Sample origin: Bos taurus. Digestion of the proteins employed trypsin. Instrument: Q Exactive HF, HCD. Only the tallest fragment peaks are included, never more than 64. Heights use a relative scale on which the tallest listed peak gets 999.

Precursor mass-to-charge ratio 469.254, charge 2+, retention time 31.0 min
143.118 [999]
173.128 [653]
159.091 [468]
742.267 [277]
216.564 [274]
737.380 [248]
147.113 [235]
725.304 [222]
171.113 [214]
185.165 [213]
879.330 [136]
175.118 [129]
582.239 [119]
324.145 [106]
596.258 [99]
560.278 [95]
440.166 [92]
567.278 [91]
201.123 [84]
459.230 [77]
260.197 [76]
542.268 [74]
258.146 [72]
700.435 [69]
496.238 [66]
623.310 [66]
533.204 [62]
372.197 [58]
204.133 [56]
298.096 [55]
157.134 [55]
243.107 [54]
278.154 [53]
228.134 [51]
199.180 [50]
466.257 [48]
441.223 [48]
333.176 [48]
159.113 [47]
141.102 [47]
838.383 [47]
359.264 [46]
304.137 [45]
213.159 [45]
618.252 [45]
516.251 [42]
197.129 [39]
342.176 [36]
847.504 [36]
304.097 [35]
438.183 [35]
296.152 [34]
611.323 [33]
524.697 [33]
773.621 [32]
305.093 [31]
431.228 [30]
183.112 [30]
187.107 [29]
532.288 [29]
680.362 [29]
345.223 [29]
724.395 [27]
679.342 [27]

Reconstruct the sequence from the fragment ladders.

Taking the precursor at m/z 469.254 with its charge of 2+, we get a neutral mass of 936.493 Da.

The y series is read from the C-terminus and starts from water plus a proton (19.018):
y1 147.113: +128.095 = K
y2 204.133: +57.020 = G
y3 333.176: +129.043 = E
y4 496.238: +163.062 = Y
y5 567.278: +71.040 = A
y6 680.362: +113.084 = L/I
y7 737.380: +57.018 = G
From the last y ion to the intact peptide (MH+): 200.12 = maybe L/I + S, or T + V; order not shown

b series | from N-terminus | start H+ (1.007):
b2 201.123: +200.116 = maybe L/I + S, or T + V; order not shown
b3 258.146: +57.023 = G

Result: [gap 200.116]GLAYEGK, incomplete where a mass is shown. Read L as L or I.

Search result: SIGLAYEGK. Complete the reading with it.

Gap 200.116 -> SI (200.116)
Peptide mass: 936.492 Da (calculated).

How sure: 0.99
Ions assigned: 147.113 = y1; 173.128 = a2; 183.112 = b2-18; 187.107 = y2-17; 201.123 = b2; 204.133 = y2; 258.146 = b3; 333.176 = y3; 496.238 = y4; 567.278 = y5; 680.362 = y6; 737.380 = y7
Apparently also in the isolation window: AVGIWHC(cam)GSC(cam)MK [z=3] - 171.113 = b2; 228.134 = b3; 278.154 = y2; 438.183 = y3; 582.239 = y5; 742.267 = y6; 879.330 = y7